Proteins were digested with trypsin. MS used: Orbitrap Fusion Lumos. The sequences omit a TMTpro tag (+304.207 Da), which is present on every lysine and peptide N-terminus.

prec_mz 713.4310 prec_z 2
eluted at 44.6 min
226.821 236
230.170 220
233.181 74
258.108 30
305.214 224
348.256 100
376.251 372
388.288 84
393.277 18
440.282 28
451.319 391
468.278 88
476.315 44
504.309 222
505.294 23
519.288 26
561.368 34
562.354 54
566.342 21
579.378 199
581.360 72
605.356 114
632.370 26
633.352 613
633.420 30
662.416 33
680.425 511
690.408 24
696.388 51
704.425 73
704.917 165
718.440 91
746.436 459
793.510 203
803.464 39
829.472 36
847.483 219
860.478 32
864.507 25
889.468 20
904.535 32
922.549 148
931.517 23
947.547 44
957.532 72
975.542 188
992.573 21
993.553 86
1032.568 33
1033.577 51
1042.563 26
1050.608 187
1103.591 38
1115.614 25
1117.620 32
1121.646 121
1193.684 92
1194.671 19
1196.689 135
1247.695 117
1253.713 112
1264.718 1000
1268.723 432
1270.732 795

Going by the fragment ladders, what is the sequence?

Precursor record: m/z 713.4310 | charge 2+ | neutral mass 1424.847 Da.

We read the y series from the C-terminus, starting from water plus a proton (19.018):
y1 451.319: +432.301 = K(+304.21)
y2 579.378: +128.059 = Q
y3 680.425: +101.047 = T
y4 793.510: +113.085 = L/I
y5 922.549: +129.039 = E
y6 1050.608: +128.059 = Q
From the last y ion up to MH+: 375.25 = A with the terminal +304.21

b ladder from the N-terminus, baseline proton = 1.007:
b1 376.251: +375.244 = A with the terminal +304.21
b2 504.309: +128.058 = Q
b3 633.352: +129.043 = E
b4 746.436: +113.084 = L/I
b5 847.483: +101.047 = T
b6 975.542: +128.059 = Q
Step from the last b ion to MH+ less water: 432.30 = K(+304.21)

The peptide assignment is AQEITQK, for which the calculated mass is 1424.848 Da. Caveat: nothing in these steps tells L from I.

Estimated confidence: firm
Fragment ions:
633.352 b3
680.425 y3
746.436 b4
451.319 y1
376.251 b1
305.214 cleaved tag
504.309 b2
847.483 b5
793.510 y4
579.378 y2
975.542 b6
1050.608 y6
704.917 p-NH3^2+
922.549 y5
605.356 a3
348.256 a1
718.440 a4
704.425 p-H2O^2+
957.532 b6-H2O
562.354 y2-NH3
1033.577 y6-NH3
476.315 a2
947.547 a6
829.472 b5-H2O
561.368 y2-H2O
662.416 y3-H2O
904.535 y5-H2O
258.108 int. QE